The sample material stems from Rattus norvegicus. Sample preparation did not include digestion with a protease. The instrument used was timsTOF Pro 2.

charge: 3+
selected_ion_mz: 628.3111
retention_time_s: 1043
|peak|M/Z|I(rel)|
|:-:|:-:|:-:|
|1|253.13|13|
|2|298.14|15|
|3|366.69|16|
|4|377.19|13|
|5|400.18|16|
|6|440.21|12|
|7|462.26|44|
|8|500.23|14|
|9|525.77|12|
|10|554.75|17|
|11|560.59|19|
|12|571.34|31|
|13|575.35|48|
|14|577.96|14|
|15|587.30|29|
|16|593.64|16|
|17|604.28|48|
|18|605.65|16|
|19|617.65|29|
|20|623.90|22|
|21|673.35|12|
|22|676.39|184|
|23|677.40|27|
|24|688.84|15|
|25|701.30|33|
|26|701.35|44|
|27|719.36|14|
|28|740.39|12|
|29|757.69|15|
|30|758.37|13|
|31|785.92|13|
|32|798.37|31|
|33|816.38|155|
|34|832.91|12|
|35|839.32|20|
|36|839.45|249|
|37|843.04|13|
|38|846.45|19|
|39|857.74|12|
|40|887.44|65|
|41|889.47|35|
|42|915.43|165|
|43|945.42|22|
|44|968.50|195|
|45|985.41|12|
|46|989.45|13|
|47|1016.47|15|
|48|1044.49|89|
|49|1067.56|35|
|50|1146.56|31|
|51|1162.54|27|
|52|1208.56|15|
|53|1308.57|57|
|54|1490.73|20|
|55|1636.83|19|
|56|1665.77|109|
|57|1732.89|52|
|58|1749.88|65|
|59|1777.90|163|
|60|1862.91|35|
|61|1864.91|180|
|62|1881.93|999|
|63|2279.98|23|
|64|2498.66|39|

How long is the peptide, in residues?
16 amino acid residues.

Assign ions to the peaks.
839.45 y7
968.50 y8
676.39 y6
915.43 b8
1777.90 b15
816.38 b7
1044.49 b9
1749.88 a15
887.44 a8
1308.57 b11
604.28 b10++
575.35 y5
701.35 b6
462.26 y4
1067.56 y9
798.37 b7-H2O
677.40 y6 13C
400.18 b7-NH3++
673.35 a6
525.77 y9-NH3++
832.91 b14++

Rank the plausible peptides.
[Acetyl]-SRKASEDVEYTLRSLS
Confidence: 0.98

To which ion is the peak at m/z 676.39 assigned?
Ion: y6. m/z: 676.39. Corresponds to the last 6 residues (TLRSLS), charge 1+.